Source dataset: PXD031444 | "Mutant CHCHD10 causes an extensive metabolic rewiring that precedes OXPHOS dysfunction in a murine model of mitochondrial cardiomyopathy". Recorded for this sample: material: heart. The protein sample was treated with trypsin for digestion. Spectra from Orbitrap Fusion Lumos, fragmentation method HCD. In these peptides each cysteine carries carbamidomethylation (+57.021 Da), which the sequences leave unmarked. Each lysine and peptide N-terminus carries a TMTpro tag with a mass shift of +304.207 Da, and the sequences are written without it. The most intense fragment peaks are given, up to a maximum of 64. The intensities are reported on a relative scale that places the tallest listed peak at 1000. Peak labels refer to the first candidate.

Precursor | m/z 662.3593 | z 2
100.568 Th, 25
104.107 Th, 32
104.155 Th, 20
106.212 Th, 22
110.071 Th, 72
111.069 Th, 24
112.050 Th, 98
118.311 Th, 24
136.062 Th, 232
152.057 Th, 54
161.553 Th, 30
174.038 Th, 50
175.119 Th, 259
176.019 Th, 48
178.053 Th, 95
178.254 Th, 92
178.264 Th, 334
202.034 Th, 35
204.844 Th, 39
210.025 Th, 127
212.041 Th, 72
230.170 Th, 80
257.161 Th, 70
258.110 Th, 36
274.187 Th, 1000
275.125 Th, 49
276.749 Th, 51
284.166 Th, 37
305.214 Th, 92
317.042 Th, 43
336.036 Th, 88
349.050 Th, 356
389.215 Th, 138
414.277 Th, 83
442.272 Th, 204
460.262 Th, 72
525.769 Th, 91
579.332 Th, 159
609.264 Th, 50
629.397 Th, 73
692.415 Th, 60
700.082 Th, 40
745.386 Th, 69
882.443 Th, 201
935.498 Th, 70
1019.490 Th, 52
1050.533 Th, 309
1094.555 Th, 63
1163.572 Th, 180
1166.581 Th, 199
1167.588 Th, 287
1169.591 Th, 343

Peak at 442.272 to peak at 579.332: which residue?
For a gap of 137.060, the match is histidine (H), with residue mass 137.059.

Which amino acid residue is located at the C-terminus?
R (arginine).

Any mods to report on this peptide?
No modifications to list.

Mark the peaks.
110.071 [imm. H] | 175.119 [y1+] | 257.161 [y2-NH3+] | 274.187 [y2+] | 305.214 [whole tag] | 389.215 [y3+] | 414.277 [a1+] | 442.272 [b1+] | 525.769 [b6++] | 579.332 [b2+] | 692.415 [b3+] | 745.386 [y6+] | 882.443 [y7+] | 935.498 [b5+] | 1050.533 [b6+]

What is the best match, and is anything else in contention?
#1 HHLQDDVR | 0.99

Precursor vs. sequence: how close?
Computed m/z 662.3581, giving +1.9 ppm error.